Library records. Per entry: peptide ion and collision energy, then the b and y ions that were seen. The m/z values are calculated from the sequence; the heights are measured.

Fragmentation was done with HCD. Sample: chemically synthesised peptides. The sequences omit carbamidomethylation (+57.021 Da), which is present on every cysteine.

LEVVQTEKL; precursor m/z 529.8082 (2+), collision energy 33
> <peak mz="132.102" i="2.4"/> "y1+"
> <peak mz="243.134" i="100.0"/> "b2+"
> <peak mz="260.197" i="20.7"/> "y2+"
> <peak mz="309.676" i="0.8"/> "y5++"
> <peak mz="342.202" i="19.3"/> "b3+"
> <peak mz="389.239" i="7.0"/> "y3+"
> <peak mz="408.745" i="0.6"/> "y7++"
> <peak mz="441.271" i="1.9"/> "b4+"
> <peak mz="490.287" i="21.6"/> "y4+"
> <peak mz="569.329" i="0.7"/> "b5+"
> <peak mz="618.346" i="20.1"/> "y5+"
> <peak mz="670.377" i="0.5"/> "b6+"
> <peak mz="717.414" i="30.1"/> "y6+"
> <peak mz="816.483" i="44.8"/> "y7+"
> <peak mz="927.515" i="4.5"/> "b8+"
> <peak mz="945.525" i="15.7"/> "y8+"

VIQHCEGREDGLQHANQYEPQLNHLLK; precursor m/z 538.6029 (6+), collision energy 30
> <peak mz="147.113" i="33.4"/> "y1+"
> <peak mz="213.160" i="20.1"/> "b2+"
> <peak mz="255.674" i="2.1"/> "y4++"
> <peak mz="260.197" i="18.4"/> "y2+"
> <peak mz="341.218" i="2.5"/> "b3+"
> <peak mz="369.237" i="3.5"/> "y6++"
> <peak mz="373.281" i="9.5"/> "y3+"
> <peak mz="433.266" i="2.6"/> "y7++"
> <peak mz="478.277" i="13.2"/> "b4+"
> <peak mz="481.793" i="100.0"/> "y8++"
> <peak mz="510.340" i="19.5"/> "y4+"
> <peak mz="553.927" i="3.2"/> "b14+++"
> <peak mz="615.620" i="31.2"/> "b16+++"
> <peak mz="624.383" i="34.6"/> "y5+"
> <peak mz="641.286" i="3.5"/> "b11++"
> <peak mz="658.306" i="44.3"/> "b17+++"
> <peak mz="737.467" i="53.4"/> "y6+"
> <peak mz="761.857" i="5.1"/> "b13++"
> <peak mz="784.415" i="3.9"/> "y13++"
> <peak mz="865.525" i="13.3"/> "y7+"
> <peak mz="962.578" i="62.5"/> "y8+"

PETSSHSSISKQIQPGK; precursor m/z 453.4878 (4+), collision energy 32
> <peak mz="147.113" i="34.6"/> "y1+"
> <peak mz="204.134" i="17.8"/> "y2+"
> <peak mz="227.103" i="35.6"/> "b2+"
> <peak mz="301.187" i="100.0"/> "y3+"
> <peak mz="320.140" i="17.8"/> "b6++"
> <peak mz="363.656" i="13.0"/> "b7++"
> <peak mz="407.172" i="6.2"/> "b8++"
> <peak mz="415.182" i="31.3"/> "b4+"
> <peak mz="429.246" i="9.9"/> "y4+"
> <peak mz="528.950" i="13.4"/> "y15+++"
> <peak mz="542.330" i="18.2"/> "y5+"
> <peak mz="571.278" i="13.2"/> "b11++"
> <peak mz="571.964" i="13.6"/> "y16+++"
> <peak mz="586.835" i="21.0"/> "y11++"
> <peak mz="635.307" i="16.7"/> "b12++"
> <peak mz="670.388" i="15.4"/> "y6+"
> <peak mz="742.397" i="12.7"/> "y14++"

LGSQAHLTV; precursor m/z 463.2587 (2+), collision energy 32
> <peak mz="110.071" i="19.9"/> "immonium H"
> <peak mz="118.086" i="53.5"/> "y1+"
> <peak mz="171.113" i="67.0"/> "b2+"
> <peak mz="219.134" i="42.6"/> "y2+"
> <peak mz="258.145" i="9.4"/> "b3+"
> <peak mz="297.653" i="11.1"/> "b6++"
> <peak mz="469.277" i="32.6"/> "y4+"
> <peak mz="540.314" i="28.1"/> "y5+"
> <peak mz="594.299" i="100.0"/> "b6+"
> <peak mz="668.373" i="8.3"/> "y6+"
> <peak mz="707.383" i="15.2"/> "b7+"
> <peak mz="755.405" i="30.2"/> "y7+"
> <peak mz="808.431" i="8.7"/> "b8+"
> <peak mz="812.426" i="96.6"/> "y8+"

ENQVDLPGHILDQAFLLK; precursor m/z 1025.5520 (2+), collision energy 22
> <peak mz="147.113" i="2.8"/> "y1+"
> <peak mz="260.197" i="9.9"/> "y2+"
> <peak mz="372.151" i="7.7"/> "b3+"
> <peak mz="373.281" i="7.7"/> "y3+"
> <peak mz="471.220" i="12.8"/> "b4+"
> <peak mz="520.349" i="6.0"/> "y4+"
> <peak mz="586.247" i="20.5"/> "b5+"
> <peak mz="591.386" i="2.6"/> "y5+"
> <peak mz="676.390" i="3.7"/> "y12++"
> <peak mz="699.331" i="35.2"/> "b6+"
> <peak mz="719.445" i="23.7"/> "y6+"
> <peak mz="732.932" i="18.7"/> "y13++"
> <peak mz="765.881" i="3.0"/> "b14++"
> <peak mz="790.446" i="9.6"/> "y14++"
> <peak mz="834.472" i="2.4"/> "y7+"
> <peak mz="839.415" i="13.1"/> "b15++"
> <peak mz="839.980" i="5.9"/> "y15++"
> <peak mz="895.957" i="19.9"/> "b16++"
> <peak mz="904.009" i="8.3"/> "y16++"
> <peak mz="947.556" i="13.9"/> "y8+"
> <peak mz="952.499" i="18.9"/> "b17++"
> <peak mz="961.031" i="8.9"/> "y17++"
> <peak mz="990.464" i="8.5"/> "b9+"
> <peak mz="1060.640" i="9.7"/> "y9+"
> <peak mz="1103.548" i="7.0"/> "b10+"
> <peak mz="1197.699" i="2.9"/> "y10+"
> <peak mz="1216.632" i="2.9"/> "b11+"
> <peak mz="1254.720" i="2.3"/> "y11+"
> <peak mz="1331.659" i="21.5"/> "b12+"
> <peak mz="1351.773" i="100.0"/> "y12+"
> <peak mz="1464.857" i="17.4"/> "y13+"
> <peak mz="1579.884" i="16.2"/> "y14+"
> <peak mz="1677.823" i="3.5"/> "b15+"
> <peak mz="1678.953" i="6.2"/> "y15+"

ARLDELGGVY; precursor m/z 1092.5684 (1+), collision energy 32
> <peak mz="228.146" i="12.1"/> "b2+"
> <peak mz="341.230" i="5.8"/> "b3+"
> <peak mz="456.257" i="100.0"/> "b4+"
> <peak mz="585.299" i="45.4"/> "b5+"
> <peak mz="698.383" i="9.9"/> "b6+"
> <peak mz="755.405" i="11.5"/> "b7+"
> <peak mz="812.426" i="13.3"/> "b8+"
> <peak mz="911.495" i="22.0"/> "b9+"
> <peak mz="1021.531" i="3.2"/> "y9+"

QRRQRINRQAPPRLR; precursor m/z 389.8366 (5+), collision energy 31
> <peak mz="175.119" i="100.0"/> "y1+"
> <peak mz="221.138" i="9.1"/> "b3++"
> <peak mz="271.182" i="6.2"/> "y4++"
> <peak mz="288.203" i="23.3"/> "y2+"
> <peak mz="319.708" i="32.7"/> "y5++"
> <peak mz="355.227" i="22.9"/> "y6++"
> <peak mz="369.888" i="9.7"/> "y9+++"
> <peak mz="370.223" i="26.9"/> "b8+++"
> <peak mz="407.583" i="25.7"/> "y10+++"
> <peak mz="419.256" i="20.6"/> "y7++"
> <peak mz="419.760" i="21.1"/> "b6++"
> <peak mz="436.589" i="5.3"/> "b10+++"
> <peak mz="476.781" i="11.9"/> "b7++"
> <peak mz="501.291" i="19.2"/> "b12+++"

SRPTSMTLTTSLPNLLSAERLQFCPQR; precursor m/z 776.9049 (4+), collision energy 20
> <peak mz="175.119" i="1.0"/> "y1+"
> <peak mz="244.140" i="0.9"/> "b2+"
> <peak mz="381.184" i="2.5"/> "b7++"
> <peak mz="437.726" i="4.6"/> "b8++"
> <peak mz="488.250" i="13.1"/> "b9++"
> <peak mz="529.273" i="1.0"/> "b5+"
> <peak mz="538.774" i="1.5"/> "b10++"
> <peak mz="552.790" i="1.2"/> "y8++"
> <peak mz="582.290" i="3.3"/> "b11++"
> <peak mz="610.321" i="22.2"/> "y15+++"
> <peak mz="617.311" i="3.6"/> "y9++"
> <peak mz="638.832" i="5.1"/> "b12++"
> <peak mz="648.016" i="1.8"/> "y16+++"
> <peak mz="652.830" i="3.4"/> "y10++"
> <peak mz="660.313" i="1.5"/> "b6+"
> <peak mz="687.358" i="0.9"/> "b13++"
> <peak mz="696.346" i="5.6"/> "y11++"
> <peak mz="710.709" i="2.5"/> "y18+++"
> <peak mz="744.380" i="3.9"/> "b14++"
> <peak mz="744.392" i="3.9"/> "y19+++"
> <peak mz="752.888" i="6.4"/> "y12++"
> <peak mz="761.361" i="6.3"/> "b7+"
> <peak mz="800.922" i="1.2"/> "b15++"
> <peak mz="809.430" i="1.4"/> "y13++"
> <peak mz="866.452" i="2.3"/> "y14++"
> <peak mz="874.445" i="7.6"/> "b8+"
> <peak mz="902.463" i="2.0"/> "b24+++"
> <peak mz="914.978" i="100.0"/> "y15++"
> <peak mz="936.498" i="1.1"/> "b18++"
> <peak mz="971.520" i="7.6"/> "y16++"
> <peak mz="975.493" i="2.8"/> "b9+"
> <peak mz="977.500" i="1.5"/> "b26+++"
> <peak mz="1001.020" i="1.9"/> "b19++"
> <peak mz="1006.527" i="2.1"/> "y26+++"
> <peak mz="1015.036" i="13.7"/> "y17++"
> <peak mz="1065.560" i="9.9"/> "y18++"
> <peak mz="1116.084" i="9.6"/> "y19++"
> <peak mz="1163.573" i="1.4"/> "b11+"
> <peak mz="1172.626" i="1.0"/> "y20++"
> <peak mz="1276.657" i="5.5"/> "b12+"

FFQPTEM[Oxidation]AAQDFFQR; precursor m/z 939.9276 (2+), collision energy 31
> <peak mz="175.119" i="17.3"/> "y1+"
> <peak mz="295.144" i="52.9"/> "b2+"
> <peak mz="303.178" i="14.6"/> "y2+"
> <peak mz="423.203" i="27.6"/> "b3+"
> <peak mz="450.246" i="23.5"/> "y3+"
> <peak mz="565.258" i="4.5"/> "y9++"
> <peak mz="597.314" i="57.2"/> "y4+"
> <peak mz="621.303" i="1.0"/> "b5+"
> <peak mz="629.780" i="1.1"/> "y10++"
> <peak mz="680.304" i="3.3"/> "y11++"
> <peak mz="712.341" i="34.2"/> "y5+"
> <peak mz="728.830" i="83.9"/> "y12++"
> <peak mz="750.346" i="2.0"/> "b6+"
> <peak mz="792.859" i="1.6"/> "y13++"
> <peak mz="840.400" i="44.9"/> "y6+"
> <peak mz="897.381" i="1.6"/> "b7+"
> <peak mz="911.437" i="59.4"/> "y7+"
> <peak mz="982.474" i="57.0"/> "y8+"
> <peak mz="1129.510" i="28.7"/> "y9+"
> <peak mz="1258.552" i="16.2"/> "y10+"
> <peak mz="1359.600" i="14.6"/> "y11+"
> <peak mz="1456.653" i="100.0"/> "y12+"
> <peak mz="1584.711" i="3.2"/> "y13+"

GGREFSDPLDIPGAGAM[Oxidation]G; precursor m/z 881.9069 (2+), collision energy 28
> <peak mz="223.075" i="18.4"/> "y2+"
> <peak mz="271.151" i="1.1"/> "b3+"
> <peak mz="294.112" i="4.5"/> "y3+"
> <peak mz="351.133" i="6.0"/> "y4+"
> <peak mz="400.194" i="1.0"/> "b4+"
> <peak mz="422.170" i="3.8"/> "y5+"
> <peak mz="479.192" i="2.6"/> "y6+"
> <peak mz="537.746" i="3.4"/> "b10++"
> <peak mz="547.262" i="1.6"/> "b5+"
> <peak mz="576.245" i="100.0"/> "y7+"
> <peak mz="594.288" i="1.8"/> "b11++"
> <peak mz="634.294" i="2.3"/> "b6+"
> <peak mz="642.815" i="0.6"/> "b12++"
> <peak mz="671.325" i="0.6"/> "b13++"
> <peak mz="689.329" i="6.7"/> "y8+"
> <peak mz="706.844" i="0.8"/> "b14++"
> <peak mz="735.355" i="1.4"/> "b15++"
> <peak mz="749.321" i="45.4"/> "b7+"
> <peak mz="770.873" i="1.3"/> "b16++"
> <peak mz="804.356" i="0.3"/> "y9+"
> <peak mz="844.391" i="0.5"/> "b17++"
> <peak mz="846.374" i="0.6"/> "b8+"
> <peak mz="959.458" i="4.3"/> "b9+"
> <peak mz="1014.492" i="2.3"/> "y11+"
> <peak mz="1074.485" i="66.3"/> "b10+"
> <peak mz="1129.519" i="0.3"/> "y12+"
> <peak mz="1187.569" i="43.9"/> "b11+"
> <peak mz="1284.622" i="0.8"/> "b12+"
> <peak mz="1341.643" i="2.3"/> "b13+"
> <peak mz="1412.680" i="5.8"/> "b14+"
> <peak mz="1469.702" i="2.4"/> "b15+"
> <peak mz="1540.739" i="4.4"/> "b16+"